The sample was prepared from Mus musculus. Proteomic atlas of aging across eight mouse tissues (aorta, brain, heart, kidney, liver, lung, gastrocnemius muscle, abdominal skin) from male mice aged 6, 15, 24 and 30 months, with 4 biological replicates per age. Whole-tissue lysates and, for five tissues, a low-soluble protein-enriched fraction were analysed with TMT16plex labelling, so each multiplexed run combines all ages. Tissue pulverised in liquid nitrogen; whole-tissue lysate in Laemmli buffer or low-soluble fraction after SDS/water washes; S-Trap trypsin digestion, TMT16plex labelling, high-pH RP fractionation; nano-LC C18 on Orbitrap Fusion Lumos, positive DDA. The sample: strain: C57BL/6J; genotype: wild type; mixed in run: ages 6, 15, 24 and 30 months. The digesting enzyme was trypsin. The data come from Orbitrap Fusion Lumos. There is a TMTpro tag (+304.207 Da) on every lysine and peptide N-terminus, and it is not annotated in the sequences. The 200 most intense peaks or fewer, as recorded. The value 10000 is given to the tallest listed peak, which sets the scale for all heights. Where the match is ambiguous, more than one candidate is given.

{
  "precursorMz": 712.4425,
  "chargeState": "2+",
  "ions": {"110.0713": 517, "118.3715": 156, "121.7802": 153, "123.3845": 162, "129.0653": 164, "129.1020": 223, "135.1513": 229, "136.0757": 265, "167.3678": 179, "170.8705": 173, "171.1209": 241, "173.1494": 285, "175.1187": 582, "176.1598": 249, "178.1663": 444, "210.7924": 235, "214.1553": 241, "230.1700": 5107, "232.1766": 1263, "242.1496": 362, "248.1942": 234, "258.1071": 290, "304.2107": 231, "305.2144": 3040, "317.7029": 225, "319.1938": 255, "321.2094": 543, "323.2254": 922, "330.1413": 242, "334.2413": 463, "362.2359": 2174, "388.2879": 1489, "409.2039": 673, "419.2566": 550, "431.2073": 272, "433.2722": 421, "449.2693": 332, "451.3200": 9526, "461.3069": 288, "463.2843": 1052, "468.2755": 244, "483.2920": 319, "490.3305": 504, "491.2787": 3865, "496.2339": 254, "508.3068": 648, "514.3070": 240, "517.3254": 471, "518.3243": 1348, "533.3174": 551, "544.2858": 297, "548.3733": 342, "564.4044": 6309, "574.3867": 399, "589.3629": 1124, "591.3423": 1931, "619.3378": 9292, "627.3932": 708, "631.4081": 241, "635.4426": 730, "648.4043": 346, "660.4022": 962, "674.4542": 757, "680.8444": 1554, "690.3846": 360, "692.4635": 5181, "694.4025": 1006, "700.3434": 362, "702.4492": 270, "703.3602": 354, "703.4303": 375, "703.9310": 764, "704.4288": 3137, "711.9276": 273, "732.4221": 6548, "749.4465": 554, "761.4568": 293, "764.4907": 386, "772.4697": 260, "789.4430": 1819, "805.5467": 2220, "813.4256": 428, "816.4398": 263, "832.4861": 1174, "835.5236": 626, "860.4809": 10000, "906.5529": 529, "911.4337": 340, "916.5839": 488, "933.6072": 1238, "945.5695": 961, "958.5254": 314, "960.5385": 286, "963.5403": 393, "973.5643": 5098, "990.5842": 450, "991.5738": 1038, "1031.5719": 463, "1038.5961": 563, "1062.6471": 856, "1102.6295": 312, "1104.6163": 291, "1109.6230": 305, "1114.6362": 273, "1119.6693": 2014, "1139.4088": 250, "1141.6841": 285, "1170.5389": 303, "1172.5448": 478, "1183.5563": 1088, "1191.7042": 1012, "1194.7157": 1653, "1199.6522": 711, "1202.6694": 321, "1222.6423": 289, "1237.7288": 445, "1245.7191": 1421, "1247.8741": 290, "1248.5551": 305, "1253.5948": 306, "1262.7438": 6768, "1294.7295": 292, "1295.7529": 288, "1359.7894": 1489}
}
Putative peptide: GEQIQLK - 85%
Modified residues: only the fixed ones | Elemental formula: C51[13C]14H112N12[15N]4O18 | Calculated monoisotopic mass: 1422.8692 Da | Mass error: +0.9 ppm | Explained intensity: 56% | Backbone bonds with an ion: 6 of 6 | Observed mass: 1422.870 Da | Order not fixed by the main ion series: none
Annotation: b5 (860.4809); y1 (451.3200); b3 (619.3378); b4 (732.4221); y2 (564.4044); y3 (692.4635); b6 (973.5643); b2 (491.2787); a4 (704.4288); tag ion (305.2144); y4 (805.5467); b1 (362.2359); a3 (591.3423); y5 (933.6072); a5 (832.4861); a2 (463.2843); a6 (945.5695); y6 (1062.6471); p-NH3++ (703.9310); y3-H2O (674.4542); y5-NH3 (916.5839); a1 (334.2413); p-H2O++ (703.4303); int QI (242.1496); int QIQL (483.2920); int EQ (258.1071); int QI-CO (214.1553); tag reporter (135.1513)